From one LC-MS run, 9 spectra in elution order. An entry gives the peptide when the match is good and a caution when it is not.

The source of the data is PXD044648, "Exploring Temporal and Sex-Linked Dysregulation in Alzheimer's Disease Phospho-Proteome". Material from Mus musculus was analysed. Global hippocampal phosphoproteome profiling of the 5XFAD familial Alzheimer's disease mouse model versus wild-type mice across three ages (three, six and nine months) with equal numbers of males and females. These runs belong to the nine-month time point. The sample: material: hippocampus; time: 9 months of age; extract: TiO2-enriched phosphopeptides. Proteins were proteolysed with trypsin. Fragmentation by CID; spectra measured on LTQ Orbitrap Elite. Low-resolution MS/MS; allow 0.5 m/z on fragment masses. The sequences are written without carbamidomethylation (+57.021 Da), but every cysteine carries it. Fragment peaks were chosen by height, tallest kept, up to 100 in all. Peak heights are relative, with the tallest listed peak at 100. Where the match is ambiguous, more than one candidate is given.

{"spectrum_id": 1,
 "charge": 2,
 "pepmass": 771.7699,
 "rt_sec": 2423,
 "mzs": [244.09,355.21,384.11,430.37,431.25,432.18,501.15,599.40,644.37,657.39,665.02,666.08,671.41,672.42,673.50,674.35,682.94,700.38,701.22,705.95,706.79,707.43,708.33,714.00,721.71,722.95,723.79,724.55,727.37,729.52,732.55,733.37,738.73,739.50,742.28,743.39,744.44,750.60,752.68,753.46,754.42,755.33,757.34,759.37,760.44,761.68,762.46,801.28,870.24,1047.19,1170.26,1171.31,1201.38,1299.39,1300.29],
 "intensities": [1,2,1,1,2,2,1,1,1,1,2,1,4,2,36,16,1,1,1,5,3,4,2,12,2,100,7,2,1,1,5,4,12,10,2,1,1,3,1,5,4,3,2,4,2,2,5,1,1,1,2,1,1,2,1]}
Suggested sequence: MHDS[+79.9663]HLS[+79.9663]SDEPK
Probability: 75%
Other contenders: MHDS[+79.9663]HLSS[+79.9663]DEPK - 25%
Peak labels (top candidate):
742.28,y_6+
1170.26,b_9+
1299.39,b_10+
644.37,y_6-H3PO4+
757.34,y_7-H3PO4+
870.24,b_7-H3PO4+
1201.38,b_10-H3PO4+
722.95,precursor-H3PO4++
743.39,y_6+ 13C
1171.31,b_9+ 13C
1300.29,b_10+ 13C

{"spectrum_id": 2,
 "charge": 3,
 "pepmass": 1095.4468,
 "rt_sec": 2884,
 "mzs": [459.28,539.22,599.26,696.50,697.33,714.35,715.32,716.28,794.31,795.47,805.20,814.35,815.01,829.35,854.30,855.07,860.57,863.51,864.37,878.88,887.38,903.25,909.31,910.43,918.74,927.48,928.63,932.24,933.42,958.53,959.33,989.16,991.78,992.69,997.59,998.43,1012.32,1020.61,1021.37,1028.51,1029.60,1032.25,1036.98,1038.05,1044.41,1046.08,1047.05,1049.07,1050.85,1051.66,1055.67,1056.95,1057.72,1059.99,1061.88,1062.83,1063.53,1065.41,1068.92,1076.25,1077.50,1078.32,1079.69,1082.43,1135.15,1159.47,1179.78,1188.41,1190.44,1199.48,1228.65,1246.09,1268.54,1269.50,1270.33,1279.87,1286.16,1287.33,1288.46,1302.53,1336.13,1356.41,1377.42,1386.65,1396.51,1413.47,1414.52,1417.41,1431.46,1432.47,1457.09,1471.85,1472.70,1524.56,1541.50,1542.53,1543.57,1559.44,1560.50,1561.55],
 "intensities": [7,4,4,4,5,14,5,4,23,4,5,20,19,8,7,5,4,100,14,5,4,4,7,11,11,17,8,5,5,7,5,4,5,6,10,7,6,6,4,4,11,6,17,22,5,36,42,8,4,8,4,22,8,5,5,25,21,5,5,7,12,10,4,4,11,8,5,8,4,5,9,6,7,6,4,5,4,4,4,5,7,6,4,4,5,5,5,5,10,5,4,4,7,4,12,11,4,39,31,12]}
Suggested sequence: ELVGDTGSQEGDNEQPSGSETEEDPSAS[+79.9663]PQK
Probability: 60%
Other contenders: ELVGDTGSQEGDNEQPSGSETEEDPS[+79.9663]ASPQK - 15%; ELVGDTGSQEGDNEQPS[+79.9663]GSETEEDPSASPQK - 10%; ELVGDTGSQEGDNEQPSGSET[+79.9663]EEDPSASPQK - 5%
Peak labels (top candidate):
539.22,y_4+
794.31,y_7+
909.31,y_8+
1038.05,y_9+
1541.50,y_14+
815.01,y_15++
863.51,y_16++
927.48,y_17++
991.78,y_18++
1049.07,y_19++
1135.15,y_21++
1199.48,y_22++
887.38,b_9+
1302.53,b_13+
1431.46,b_14+
1559.44,b_15+
599.26,y_6-H3PO4+
1413.47,b_14-H2O+
1188.41,b_12+ or b_23++
1062.83,precursor-H3PO4+++
795.47,y_7+ 13C
1432.47,b_14+ 13C
1542.53,y_14+ 13C
1560.50,b_15+ 13C

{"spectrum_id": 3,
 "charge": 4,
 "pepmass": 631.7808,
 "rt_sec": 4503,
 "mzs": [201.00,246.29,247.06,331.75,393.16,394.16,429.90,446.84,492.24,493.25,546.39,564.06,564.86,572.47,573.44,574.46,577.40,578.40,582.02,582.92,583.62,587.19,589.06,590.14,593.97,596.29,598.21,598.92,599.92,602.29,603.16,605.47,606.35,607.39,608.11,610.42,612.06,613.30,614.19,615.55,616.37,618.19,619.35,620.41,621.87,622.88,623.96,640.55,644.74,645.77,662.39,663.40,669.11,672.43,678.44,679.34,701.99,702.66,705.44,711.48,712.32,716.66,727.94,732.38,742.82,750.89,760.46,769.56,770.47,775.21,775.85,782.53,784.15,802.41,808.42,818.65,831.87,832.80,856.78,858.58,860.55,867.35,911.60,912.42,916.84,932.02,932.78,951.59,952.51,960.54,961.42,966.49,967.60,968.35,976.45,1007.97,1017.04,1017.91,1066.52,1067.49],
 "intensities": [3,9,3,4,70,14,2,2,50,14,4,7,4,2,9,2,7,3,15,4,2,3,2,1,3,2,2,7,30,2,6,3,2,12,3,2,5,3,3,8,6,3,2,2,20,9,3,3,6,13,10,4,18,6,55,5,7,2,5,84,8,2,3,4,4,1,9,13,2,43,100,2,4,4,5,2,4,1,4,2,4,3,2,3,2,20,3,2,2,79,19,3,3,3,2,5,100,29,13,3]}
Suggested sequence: S[+79.9663]LPELDRDKSDSET[+79.9663]EGLVFAR
Probability: 60%
Other contenders: S[+79.9663]LPELDRDKSDS[+79.9663]ETEGLVFAR - 15%; SLPELDRDKS[+79.9663]DSET[+79.9663]EGLVFAR - 10%; S[+79.9663]LPELDRDKS[+79.9663]DSETEGLVFAR - 5%
Peak labels (top candidate):
246.29,y_2+
393.16,y_3+
492.24,y_4+
605.47,y_5+
662.39,y_6+
669.11,b_11++
867.35,b_14++
932.02,b_15++
621.87,b_15+++
960.54,b_16++
1017.04,b_17++
678.44,b_17+++
1066.52,b_18++
711.48,b_18+++
645.77,b_17-H3PO4+++
607.39,precursor-H3PO4++++
394.16,y_3+ 13C
493.25,y_4+ 13C

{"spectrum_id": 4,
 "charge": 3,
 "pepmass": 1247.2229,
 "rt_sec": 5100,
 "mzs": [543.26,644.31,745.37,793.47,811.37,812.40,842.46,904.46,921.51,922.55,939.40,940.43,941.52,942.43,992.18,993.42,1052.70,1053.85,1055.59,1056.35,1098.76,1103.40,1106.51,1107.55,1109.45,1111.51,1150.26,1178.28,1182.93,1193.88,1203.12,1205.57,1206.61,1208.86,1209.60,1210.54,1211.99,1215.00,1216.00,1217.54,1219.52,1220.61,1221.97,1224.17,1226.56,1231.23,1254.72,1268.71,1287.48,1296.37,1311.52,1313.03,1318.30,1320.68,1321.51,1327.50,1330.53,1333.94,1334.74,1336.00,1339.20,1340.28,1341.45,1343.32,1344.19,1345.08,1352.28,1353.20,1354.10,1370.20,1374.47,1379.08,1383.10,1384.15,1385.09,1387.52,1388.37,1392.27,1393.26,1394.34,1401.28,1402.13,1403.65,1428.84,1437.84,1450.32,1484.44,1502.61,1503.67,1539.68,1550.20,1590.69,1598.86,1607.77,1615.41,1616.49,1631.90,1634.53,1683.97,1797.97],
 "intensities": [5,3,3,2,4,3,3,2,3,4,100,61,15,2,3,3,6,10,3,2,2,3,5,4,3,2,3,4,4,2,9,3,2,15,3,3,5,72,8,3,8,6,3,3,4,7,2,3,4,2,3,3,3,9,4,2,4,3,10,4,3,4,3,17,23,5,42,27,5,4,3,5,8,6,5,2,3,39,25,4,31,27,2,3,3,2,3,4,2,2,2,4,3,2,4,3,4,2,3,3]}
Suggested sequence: GHDLSPLASDILTNTS[+79.9663]GSM[+15.9949]DEGDDYLPPTTPAVEK
Probability: 50%
Other contenders: GHDLSPLASDILTNTSGS[+79.9663]M[+15.9949]DEGDDYLPPTTPAVEK - 35%; GHDLSPLASDILTNT[+79.9663]SGSM[+15.9949]DEGDDYLPPTTPAVEK - 10%
Peak labels (top candidate):
543.26,y_5+
644.31,y_6+
745.37,y_7+
842.46,y_8+
939.40,y_9+
1052.70,y_10+
1631.90,y_15+
1210.54,y_22++
993.42,b_10+
1106.51,b_11+
1219.52,b_12+
1320.68,b_13+
1205.57,b_23++
1344.19,b_25++
1401.28,b_26++
921.51,y_9-H2O+
1053.85,y_20-H3PO4++
1352.28,b_26-H3PO4++
1392.27,b_26-H2O++
1550.20,b_30-H3PO4++
1598.86,b_31-H3PO4++
1634.53,b_32-H3PO4++
1215.00,precursor-H3PO4+++
940.43,y_9+ 13C
1107.55,b_11+ 13C
1220.61,b_12+ 13C
1321.51,b_13+ 13C

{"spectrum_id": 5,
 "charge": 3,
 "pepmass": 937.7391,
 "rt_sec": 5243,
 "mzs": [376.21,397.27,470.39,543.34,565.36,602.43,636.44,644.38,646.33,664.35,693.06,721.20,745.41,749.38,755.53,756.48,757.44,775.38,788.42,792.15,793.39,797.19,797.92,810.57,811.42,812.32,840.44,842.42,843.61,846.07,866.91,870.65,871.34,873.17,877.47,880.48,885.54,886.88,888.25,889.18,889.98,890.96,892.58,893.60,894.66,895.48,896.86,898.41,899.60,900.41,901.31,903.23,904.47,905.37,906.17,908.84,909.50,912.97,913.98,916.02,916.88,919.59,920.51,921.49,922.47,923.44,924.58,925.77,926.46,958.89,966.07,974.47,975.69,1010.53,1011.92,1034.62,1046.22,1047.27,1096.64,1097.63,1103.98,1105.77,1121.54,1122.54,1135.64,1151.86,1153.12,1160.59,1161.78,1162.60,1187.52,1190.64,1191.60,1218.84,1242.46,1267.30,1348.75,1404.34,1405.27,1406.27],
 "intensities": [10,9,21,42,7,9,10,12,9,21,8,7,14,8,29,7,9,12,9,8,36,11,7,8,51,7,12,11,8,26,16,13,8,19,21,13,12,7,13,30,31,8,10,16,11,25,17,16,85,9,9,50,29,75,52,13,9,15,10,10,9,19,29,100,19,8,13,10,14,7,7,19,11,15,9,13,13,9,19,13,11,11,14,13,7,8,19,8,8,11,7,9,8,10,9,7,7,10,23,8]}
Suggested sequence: TGNAYLTAELST[+79.9663]PDGS[+79.9663]VADGEILDNK
Probability: 85%
Other contenders: TGNAYLTAELS[+79.9663]T[+79.9663]PDGSVADGEILDNK - 10%
Peak labels (top candidate):
376.21,y_3+
602.43,y_5+
788.42,y_7+
903.23,y_8+
974.47,y_9+
755.53,y_14++
846.07,y_15++
1010.53,y_18++
1046.22,y_19++
721.20,b_7+
921.49,b_9+
1034.62,b_10+
1121.54,b_11+
919.59,b_17++
1105.77,b_21++
1218.84,b_23++
775.38,b_8-NH3+
870.65,b_17-H3PO4++
1096.64,y_20++ or b_21-H2O++
1153.12,y_21++ or b_22-H2O++
905.37,precursor-H3PO4+++
922.47,b_9+ 13C

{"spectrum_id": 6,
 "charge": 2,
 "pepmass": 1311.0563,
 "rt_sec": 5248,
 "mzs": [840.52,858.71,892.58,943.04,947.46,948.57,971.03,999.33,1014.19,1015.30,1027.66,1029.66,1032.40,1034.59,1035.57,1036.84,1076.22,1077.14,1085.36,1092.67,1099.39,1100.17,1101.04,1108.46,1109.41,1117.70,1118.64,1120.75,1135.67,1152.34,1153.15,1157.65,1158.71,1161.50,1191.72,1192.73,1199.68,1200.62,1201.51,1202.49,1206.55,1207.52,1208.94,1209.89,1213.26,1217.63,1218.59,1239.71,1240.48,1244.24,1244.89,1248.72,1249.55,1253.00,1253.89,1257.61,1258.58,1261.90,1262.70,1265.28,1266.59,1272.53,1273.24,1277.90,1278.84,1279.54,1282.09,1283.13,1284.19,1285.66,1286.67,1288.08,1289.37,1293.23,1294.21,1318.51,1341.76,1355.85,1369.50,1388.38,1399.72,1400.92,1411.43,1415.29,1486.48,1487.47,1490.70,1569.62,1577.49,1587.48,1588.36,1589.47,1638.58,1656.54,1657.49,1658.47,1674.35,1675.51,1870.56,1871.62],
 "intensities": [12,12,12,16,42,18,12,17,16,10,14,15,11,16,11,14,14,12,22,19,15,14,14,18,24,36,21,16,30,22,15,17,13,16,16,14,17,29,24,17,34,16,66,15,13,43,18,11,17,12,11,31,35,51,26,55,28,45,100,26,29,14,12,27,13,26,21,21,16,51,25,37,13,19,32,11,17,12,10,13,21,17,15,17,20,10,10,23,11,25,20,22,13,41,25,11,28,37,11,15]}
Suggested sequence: DKEETEGNES[+79.9663]SEATSPVNAIYSLA
Probability: 75%
Other contenders: DKEETEGNESS[+79.9663]EATSPVNAIYSLA - 20%
Peak labels (top candidate):
947.46,y_9+
1034.59,y_10+
1135.67,y_11+
1206.55,y_12+
1589.47,y_15+
1032.40,b_9+
1415.29,b_12+
1486.48,b_13+
1587.48,b_14+
1870.56,b_17+
1388.38,b_13-H3PO4+
1656.54,b_15-H2O+
1117.70,b_21-H3PO4++
1217.63,b_23-H3PO4++
1261.90,precursor-H3PO4++
948.57,y_9+ 13C
1035.57,y_10+ 13C
1207.52,y_12+ 13C
1487.47,b_13+ 13C
1588.36,b_14+ 13C

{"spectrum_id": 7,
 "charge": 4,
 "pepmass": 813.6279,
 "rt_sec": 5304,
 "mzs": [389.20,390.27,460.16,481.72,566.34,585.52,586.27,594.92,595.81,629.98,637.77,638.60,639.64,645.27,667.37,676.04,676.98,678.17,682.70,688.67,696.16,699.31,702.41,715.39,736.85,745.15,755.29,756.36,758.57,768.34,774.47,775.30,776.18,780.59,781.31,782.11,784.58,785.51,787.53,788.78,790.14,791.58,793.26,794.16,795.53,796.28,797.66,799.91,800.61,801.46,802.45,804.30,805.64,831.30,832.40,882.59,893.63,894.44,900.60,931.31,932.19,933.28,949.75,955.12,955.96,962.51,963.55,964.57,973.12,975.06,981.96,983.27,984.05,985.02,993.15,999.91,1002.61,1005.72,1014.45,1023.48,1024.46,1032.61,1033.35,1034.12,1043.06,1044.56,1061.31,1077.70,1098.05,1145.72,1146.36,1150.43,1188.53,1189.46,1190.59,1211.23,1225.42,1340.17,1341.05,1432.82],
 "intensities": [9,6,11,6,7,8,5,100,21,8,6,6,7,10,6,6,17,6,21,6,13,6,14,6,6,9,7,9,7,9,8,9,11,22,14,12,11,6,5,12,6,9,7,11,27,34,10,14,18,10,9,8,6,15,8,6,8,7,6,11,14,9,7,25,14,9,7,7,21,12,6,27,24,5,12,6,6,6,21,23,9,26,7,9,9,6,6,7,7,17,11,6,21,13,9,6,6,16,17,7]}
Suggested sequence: KLES[+79.9663]PPPSTNPFLEDETTPEMEELALEK
Probability: 70%
Other contenders: KLESPPPS[+79.9663]TNPFLEDETTPEMEELALEK - 10%
Peak labels (top candidate):
389.20,y_3+
460.16,y_4+
702.41,y_6+
831.30,y_7+
962.51,y_8+
481.72,y_8++
1188.53,y_10+
594.92,y_10++
645.27,y_11++
745.15,b_13++
931.31,b_16++
981.96,b_17++
1032.61,b_18++
1145.72,b_20++
1211.23,b_21++
1340.17,b_23++
1033.35,b_10-H3PO4+
973.12,b_17-H2O++
1023.48,b_18-H2O++
696.16,b_13-H3PO4++ or y_12++
832.40,y_7+ 13C
963.55,y_8+ 13C
1189.46,y_10+ 13C

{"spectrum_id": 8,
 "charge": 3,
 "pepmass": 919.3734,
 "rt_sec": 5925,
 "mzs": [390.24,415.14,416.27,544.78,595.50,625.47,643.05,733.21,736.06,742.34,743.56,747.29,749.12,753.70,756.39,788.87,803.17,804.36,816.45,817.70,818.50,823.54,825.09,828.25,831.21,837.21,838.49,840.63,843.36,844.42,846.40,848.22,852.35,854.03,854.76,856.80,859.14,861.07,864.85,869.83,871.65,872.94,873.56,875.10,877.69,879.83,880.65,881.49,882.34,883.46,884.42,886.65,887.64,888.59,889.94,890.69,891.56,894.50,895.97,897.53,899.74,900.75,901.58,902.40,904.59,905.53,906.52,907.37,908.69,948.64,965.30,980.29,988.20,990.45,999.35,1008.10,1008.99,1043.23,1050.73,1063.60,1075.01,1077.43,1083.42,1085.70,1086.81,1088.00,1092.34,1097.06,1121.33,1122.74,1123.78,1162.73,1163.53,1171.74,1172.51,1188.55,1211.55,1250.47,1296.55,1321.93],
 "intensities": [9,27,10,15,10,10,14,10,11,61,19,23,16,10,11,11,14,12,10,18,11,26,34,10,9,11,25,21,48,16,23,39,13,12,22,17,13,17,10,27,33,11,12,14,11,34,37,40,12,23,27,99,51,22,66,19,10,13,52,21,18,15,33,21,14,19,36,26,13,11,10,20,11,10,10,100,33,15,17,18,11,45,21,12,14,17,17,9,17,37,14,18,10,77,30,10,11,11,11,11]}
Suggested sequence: DLWPMVS[+79.9663]PEDTQSLSFSEES[+79.9663]PSK
Probability: 75%
Other contenders: DLWPMVS[+79.9663]PEDTQSLSFSEESPS[+79.9663]K - 15%
Peak labels (top candidate):
756.39,y_6+
843.36,y_7+
990.45,y_8+
1077.43,y_9+
1008.10,y_17++
1171.74,y_20++
415.14,b_3+
742.34,b_6+
1250.47,b_10+
840.63,b_14++
1122.74,y_19++ or y_20-H3PO4++
886.65,precursor-H3PO4+++
416.27,b_3+ 13C
844.42,y_7+ 13C

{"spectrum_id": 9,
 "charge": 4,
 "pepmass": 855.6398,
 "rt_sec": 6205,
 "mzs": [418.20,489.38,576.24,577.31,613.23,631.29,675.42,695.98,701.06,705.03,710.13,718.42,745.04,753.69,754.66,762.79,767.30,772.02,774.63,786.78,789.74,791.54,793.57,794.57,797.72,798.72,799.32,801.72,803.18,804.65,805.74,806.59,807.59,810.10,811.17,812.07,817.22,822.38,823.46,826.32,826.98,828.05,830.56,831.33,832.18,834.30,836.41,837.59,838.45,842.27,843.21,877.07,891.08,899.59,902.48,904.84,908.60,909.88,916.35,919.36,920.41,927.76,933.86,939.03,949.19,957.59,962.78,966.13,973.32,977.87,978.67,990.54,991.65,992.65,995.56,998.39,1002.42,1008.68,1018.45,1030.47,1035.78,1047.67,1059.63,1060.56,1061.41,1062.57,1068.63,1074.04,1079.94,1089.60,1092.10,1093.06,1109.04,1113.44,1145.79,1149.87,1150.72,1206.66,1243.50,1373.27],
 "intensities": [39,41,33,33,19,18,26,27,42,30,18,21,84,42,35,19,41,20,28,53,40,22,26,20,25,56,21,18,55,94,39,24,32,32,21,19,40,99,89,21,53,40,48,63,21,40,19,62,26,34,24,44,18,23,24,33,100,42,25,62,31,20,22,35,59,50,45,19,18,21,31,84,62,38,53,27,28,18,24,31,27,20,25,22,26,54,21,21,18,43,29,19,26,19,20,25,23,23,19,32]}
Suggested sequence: HLS[+79.9663]NVSSTGSIDM[+15.9949]VDS[+79.9663]PQLATLADEVSASLAK
Probability: 25%
Other contenders: HLSNVSSTGS[+79.9663]IDM[+15.9949]VDS[+79.9663]PQLATLADEVSASLAK - 15%; HLSNVS[+79.9663]STGSIDM[+15.9949]VDS[+79.9663]PQLATLADEVSASLAK - 5%; HLS[+79.9663]NVSS[+79.9663]TGSIDM[+15.9949]VDSPQLATLADEVSASLAK - 5%
Peak labels (top candidate):
489.38,y_5+
576.24,y_6+
675.42,y_7+
804.65,y_8+
919.36,y_9+
990.54,y_10+
807.59,y_16++
891.08,y_17++
998.39,y_19++
631.29,b_5+
718.42,b_6+
1373.27,b_25++
902.48,y_9-NH3+
899.59,y_18-H3PO4++
613.23,b_5-H2O+
1059.63,b_20-H3PO4++
1206.66,b_22-H2O++
418.20,y_4+ or b_3+
831.33,precursor-H3PO4++++
805.74,y_8+ 13C
920.41,y_9+ 13C
991.65,y_10+ 13C